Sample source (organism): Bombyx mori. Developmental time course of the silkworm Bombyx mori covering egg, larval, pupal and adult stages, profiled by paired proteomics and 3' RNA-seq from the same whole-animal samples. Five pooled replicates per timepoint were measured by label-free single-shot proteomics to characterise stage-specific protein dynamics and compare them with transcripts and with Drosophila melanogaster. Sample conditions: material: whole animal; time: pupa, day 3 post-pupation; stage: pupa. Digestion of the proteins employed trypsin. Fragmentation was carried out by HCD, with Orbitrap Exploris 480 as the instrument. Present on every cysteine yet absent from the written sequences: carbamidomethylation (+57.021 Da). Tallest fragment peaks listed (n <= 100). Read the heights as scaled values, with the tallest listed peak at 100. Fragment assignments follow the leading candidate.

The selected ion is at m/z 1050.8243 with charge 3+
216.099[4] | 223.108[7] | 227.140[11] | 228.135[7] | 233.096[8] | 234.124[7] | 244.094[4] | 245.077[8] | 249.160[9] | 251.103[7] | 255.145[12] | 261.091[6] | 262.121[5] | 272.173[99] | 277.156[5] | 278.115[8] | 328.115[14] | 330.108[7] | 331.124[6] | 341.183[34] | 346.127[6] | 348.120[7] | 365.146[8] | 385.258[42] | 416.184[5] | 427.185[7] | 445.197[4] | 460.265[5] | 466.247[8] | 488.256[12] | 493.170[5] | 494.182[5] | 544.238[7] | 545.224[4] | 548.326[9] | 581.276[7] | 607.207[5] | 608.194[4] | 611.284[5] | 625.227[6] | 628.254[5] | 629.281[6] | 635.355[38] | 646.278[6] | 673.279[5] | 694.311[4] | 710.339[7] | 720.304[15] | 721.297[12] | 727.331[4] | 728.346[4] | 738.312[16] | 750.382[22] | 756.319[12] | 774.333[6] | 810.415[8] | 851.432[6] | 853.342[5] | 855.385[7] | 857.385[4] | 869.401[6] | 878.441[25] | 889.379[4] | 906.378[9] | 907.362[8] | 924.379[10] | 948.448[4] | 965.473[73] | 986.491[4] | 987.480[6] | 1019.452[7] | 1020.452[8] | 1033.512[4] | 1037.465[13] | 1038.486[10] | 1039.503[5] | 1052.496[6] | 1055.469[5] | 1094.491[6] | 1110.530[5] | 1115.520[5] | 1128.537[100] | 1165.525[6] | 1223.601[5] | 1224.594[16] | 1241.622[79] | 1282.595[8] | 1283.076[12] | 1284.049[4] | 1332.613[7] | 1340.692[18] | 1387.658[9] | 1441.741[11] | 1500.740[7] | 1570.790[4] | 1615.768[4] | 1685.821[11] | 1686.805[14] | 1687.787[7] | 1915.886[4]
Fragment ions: 1128.537 y9; 272.173 y2; 1241.622 y10; 965.473 y8; 385.258 y3; 635.355 y5; 878.441 y7; 750.382 y6; 1340.692 y11; 738.312 b6; 1224.594 y10-NH3; 720.304 b6-H2O; 328.115 internal DET-H2O; 1037.465 b9; 255.145 y2-NH3; 1685.821 y14; 1441.741 y12; 924.379 b8; 548.326 y4; 906.378 b8-H2O; 249.160 internal IY-CO; 365.146 internal SYN; 233.096 a2; 245.077 internal DE; 1020.452 b9-H2O M+1; 907.362 b8-NH3; 278.115 internal YN; 228.135 internal NI; 348.120 b3; 1019.452 b9-H2O; 223.108 internal SY-CO; 251.103 internal SY; 625.227 b5; 1165.525 b11; 346.127 internal DET; 261.091 b2; 1094.491 b10; 331.124 internal SQD; 853.342 b7; 277.156 internal IY; 1110.530 y9-H2O; 1223.601 y10-H2O; 948.448 y8-NH3; 244.094 internal QD; 216.099 internal SQ; 1570.790 y13; 445.197 internal VDET
Candidate: EMSYNIDALGAGGSVDETVIYSQDSYLPR
Probability: 99%
Precursor mass error: +0.4 ppm
Intensity explained: 68%
Bond coverage: 22 of 28
Observed mass: 3149.451 Da
Residues whose order the peaks leave open: E1-M2, Y4-N5, G12-V15, P28-R29